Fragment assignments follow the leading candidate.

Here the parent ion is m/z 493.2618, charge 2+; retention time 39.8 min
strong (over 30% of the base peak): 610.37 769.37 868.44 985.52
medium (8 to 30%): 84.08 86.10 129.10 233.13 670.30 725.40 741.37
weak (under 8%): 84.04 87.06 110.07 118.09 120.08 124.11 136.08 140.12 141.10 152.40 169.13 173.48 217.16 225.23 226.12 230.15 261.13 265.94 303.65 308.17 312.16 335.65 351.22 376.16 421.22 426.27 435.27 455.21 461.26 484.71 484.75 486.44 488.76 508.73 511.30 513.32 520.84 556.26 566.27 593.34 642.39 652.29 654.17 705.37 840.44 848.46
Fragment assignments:
m/z 118.09: y1+ +V
m/z 217.16: y2+ +V
m/z 725.40: y7+
m/z 261.13: b2+ +M(+15.99)I
m/z 455.21: b4+ +GH
m/z 556.26: b5+ +T
m/z 670.30: b6+ +N
m/z 335.65: b6++
m/z 769.37: b7+ +V
m/z 868.44: b8+ +V
m/z 652.29: b6-H2O+
m/z 705.37: b7-CH4SO+
m/z 233.13: a2+
m/z 741.37: a7+
m/z 840.44: a8+
m/z 461.26: p-CH4SO++
m/z 484.75: p-NH3++
m/z 985.52: p+
m/z 308.17: int IGH
m/z 86.10: imm L/I
m/z 87.06: imm N
m/z 110.07: imm H
Sequences that fit:
1) M(+15.99)IGHTNVVV [99%]
Formula: C42H72N12O13S; Calculated mass: 984.5063 Da; Intensity explained: 65%; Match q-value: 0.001; Source protein: Activity-dependent neuroprotector homeobox protein (ADNP, Q9H2P0); Order not shown by the fragments: M1-I2, G3-H4

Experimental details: Organism(s): Homo sapiens. Experimental condition: run type: fraction series; strain: SK-N-MC expressing HLA-A*02:01; material: cells; health: Ewing sarcoma; treatment: untreated; extract: HLA class I peptides (bb7.2 immunoprecipitation); fraction: 6. No protease was used to prepare these peptides. Instrument: Orbitrap Fusion.